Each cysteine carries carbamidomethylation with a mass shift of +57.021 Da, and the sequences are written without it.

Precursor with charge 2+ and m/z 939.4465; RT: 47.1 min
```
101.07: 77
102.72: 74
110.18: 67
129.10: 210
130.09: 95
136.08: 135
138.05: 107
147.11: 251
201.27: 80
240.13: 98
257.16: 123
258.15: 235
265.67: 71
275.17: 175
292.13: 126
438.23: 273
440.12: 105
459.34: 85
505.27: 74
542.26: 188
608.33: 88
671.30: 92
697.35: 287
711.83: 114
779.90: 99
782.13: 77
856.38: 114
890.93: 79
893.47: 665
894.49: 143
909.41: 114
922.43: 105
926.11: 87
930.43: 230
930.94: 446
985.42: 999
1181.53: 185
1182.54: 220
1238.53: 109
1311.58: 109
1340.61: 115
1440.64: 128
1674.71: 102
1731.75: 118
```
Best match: [Formyl]-LREDENAEPVGTTYQK, 75%
Measured neutral mass: 1876.878 Da
Fragment ions: 147.11 y1 | 275.17 y2 | 438.23 y3 | 697.35 y6 | 893.47 y8 | 542.26 b4 | 671.30 b5 | 856.38 b7 | 985.42 b8 | 1181.53 b10 | 1440.64 b13 | 1731.75 b15 | 129.10 y1-H2O | 130.09 y1-NH3 | 257.16 y2-H2O | 258.15 y2-NH3 | 711.83 b13-H2O 2+ | 930.43 p-H2O 2+ | 930.94 p-NH3 2+ | 292.13 internal YQ | 101.07 immonium Q | 136.08 immonium Y | 1182.54 b10 isotope

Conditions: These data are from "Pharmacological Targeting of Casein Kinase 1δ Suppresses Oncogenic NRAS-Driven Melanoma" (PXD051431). The sample derives from Homo sapiens. Sample conditions: material: cells; treatment: bait: FLAG-S-USP46; extract: tandem affinity purification (anti-FLAG then S-protein). The digest was prepared with trypsin. How were the spectra acquired? On Q Exactive, using HCD.